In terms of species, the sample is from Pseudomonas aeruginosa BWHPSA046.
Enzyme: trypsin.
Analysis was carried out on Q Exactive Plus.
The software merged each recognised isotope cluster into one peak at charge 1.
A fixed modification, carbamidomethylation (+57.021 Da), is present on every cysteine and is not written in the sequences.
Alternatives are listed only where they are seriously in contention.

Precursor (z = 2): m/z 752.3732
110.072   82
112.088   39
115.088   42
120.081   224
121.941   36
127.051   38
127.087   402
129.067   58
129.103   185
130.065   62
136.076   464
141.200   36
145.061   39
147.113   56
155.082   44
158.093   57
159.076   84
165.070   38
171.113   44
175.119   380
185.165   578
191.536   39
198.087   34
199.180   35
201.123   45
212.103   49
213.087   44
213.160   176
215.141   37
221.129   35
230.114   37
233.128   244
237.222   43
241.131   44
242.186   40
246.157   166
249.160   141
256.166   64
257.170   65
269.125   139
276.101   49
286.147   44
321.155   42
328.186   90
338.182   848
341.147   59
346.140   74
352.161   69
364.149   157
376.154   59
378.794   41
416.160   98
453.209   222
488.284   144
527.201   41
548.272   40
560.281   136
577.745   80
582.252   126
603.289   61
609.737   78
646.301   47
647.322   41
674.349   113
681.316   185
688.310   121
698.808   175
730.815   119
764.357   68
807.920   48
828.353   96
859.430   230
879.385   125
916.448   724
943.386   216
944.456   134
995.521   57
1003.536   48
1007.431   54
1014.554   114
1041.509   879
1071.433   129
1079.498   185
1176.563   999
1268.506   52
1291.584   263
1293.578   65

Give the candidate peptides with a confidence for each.
1. VIDPYGGQADLEAR (99%)

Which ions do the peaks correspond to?
175.119: y1
246.157: y2
488.284: y4
674.349: y6
859.430: y8
916.448: y9
1079.498: y10
1176.563: y11
1291.584: y12
646.301: y12++
213.160: b2
328.186: b3
158.093: y1-NH3
185.165: a2
376.154: int(DPY)
112.088: immonium R-NH3
136.076: immonium Y